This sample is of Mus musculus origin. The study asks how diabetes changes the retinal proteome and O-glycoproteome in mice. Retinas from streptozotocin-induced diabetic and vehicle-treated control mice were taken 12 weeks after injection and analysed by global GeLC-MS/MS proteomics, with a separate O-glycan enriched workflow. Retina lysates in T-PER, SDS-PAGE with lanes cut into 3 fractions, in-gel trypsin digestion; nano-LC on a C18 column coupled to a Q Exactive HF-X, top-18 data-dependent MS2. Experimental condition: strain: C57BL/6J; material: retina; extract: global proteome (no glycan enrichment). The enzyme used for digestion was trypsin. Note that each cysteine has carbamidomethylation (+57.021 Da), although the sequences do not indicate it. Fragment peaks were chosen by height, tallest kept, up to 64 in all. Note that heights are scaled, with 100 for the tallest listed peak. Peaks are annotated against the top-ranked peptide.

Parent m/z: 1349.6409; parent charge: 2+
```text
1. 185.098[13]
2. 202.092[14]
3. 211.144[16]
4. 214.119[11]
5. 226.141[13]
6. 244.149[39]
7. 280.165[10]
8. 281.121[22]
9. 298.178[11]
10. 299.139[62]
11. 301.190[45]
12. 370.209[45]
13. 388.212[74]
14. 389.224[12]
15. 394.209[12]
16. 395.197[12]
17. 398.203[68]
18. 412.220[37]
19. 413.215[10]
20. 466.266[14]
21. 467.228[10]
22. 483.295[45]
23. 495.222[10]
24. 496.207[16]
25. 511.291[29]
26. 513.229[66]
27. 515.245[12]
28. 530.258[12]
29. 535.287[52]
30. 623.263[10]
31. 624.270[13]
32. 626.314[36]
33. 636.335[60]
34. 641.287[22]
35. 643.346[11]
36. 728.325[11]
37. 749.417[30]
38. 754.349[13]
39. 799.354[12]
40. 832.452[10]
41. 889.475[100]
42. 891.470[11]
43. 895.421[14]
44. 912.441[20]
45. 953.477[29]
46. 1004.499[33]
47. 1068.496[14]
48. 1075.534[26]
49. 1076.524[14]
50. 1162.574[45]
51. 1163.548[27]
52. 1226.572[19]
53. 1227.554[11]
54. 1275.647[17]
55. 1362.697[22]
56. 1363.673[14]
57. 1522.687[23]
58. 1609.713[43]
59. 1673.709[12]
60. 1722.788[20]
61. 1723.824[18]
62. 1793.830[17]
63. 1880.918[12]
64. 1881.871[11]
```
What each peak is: [(301.19, "y3 +GPK"), (535.29, "y5 +FS"), (636.34, "y6 +T"), (749.42, "y7 +L"), (953.48, "y9 +GM[+15.9949]"), (1068.50, "y10 +D"), (1226.57, "y12 +SA"), (211.14, "b2 +LP"), (298.18, "b3 +S"), (412.22, "b4 +N"), (511.29, "b5 +V"), (626.31, "b6 +D"), (912.44, "b9 +QSA"), (370.21, "y4-H2O"), (832.45, "y8-CH4SO"), (889.48, "y9-CH4SO"), (1004.50, "y10-CH4SO"), (1075.53, "y11-CH4SO"), (1162.57, "y12-CH4SO"), (1362.70, "y14-CH4SO"), (1880.92, "y19-CH4SO"), (280.17, "b3-H2O"), (394.21, "b4-H2O"), (395.20, "b4-NH3"), (895.42, "b9-NH3"), (483.30, "a5"), (398.20, "internal-PSNV"), (513.23, "internal-PSNVD"), (641.29, "internal-PSNVDQ")]
Assignment: LPSNVDQSALSCSLSADGM[+15.9949]LTFSGPK
Reliability: high, 99%
Modifications: oxidation on M19; Formula: C113H184N30O42S2; Share of listed intensity explained: 59%; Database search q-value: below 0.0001; Source protein: Alpha-crystallin A chain (Cryaa, P24622); Location: 143-168; Species: Mus musculus; Measured neutral mass: 2697.267 Da; Order taken from the database: L1-P2, Q7-A9, L10-L14, S15-A16, G18-M19, F22-S23, G24-K26